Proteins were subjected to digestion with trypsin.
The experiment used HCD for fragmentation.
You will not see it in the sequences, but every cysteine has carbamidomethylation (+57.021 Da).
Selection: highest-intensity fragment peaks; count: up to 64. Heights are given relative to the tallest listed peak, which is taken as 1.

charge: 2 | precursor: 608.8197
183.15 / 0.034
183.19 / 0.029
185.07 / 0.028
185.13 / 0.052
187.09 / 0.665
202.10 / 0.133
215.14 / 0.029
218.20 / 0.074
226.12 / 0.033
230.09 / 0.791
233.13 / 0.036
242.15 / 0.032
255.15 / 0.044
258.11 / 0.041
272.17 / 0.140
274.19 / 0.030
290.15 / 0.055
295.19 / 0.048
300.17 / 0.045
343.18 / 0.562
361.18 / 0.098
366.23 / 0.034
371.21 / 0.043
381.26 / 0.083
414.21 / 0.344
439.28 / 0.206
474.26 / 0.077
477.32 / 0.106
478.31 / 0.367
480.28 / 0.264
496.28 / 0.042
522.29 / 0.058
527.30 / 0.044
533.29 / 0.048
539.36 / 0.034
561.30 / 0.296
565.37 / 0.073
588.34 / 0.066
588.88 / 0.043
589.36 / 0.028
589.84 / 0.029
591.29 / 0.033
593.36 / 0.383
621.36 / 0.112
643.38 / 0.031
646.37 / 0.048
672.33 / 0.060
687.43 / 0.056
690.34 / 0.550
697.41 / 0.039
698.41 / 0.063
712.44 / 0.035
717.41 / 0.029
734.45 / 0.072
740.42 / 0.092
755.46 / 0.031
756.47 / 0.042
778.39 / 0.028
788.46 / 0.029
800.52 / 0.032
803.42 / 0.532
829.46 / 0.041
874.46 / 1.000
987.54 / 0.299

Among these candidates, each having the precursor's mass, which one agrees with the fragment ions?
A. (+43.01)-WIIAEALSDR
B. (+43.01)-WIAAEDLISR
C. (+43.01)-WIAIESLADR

Candidate C: (+43.01)-WIAIESLADR. Matched ions (b and y): 8 for A, 6 for B and 12 for C.

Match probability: 99%
Assigned peaks: 290.15 -> y2; 361.18 -> y3; 474.26 -> y4; 561.30 -> y5; 690.34 -> y6; 803.42 -> y7; 874.46 -> y8; 987.54 -> y9; 230.09 -> b1; 343.18 -> b2; 414.21 -> b3; 527.30 -> b4; 672.33 -> y6-H2O; 202.10 -> a1; 185.13 -> internal IA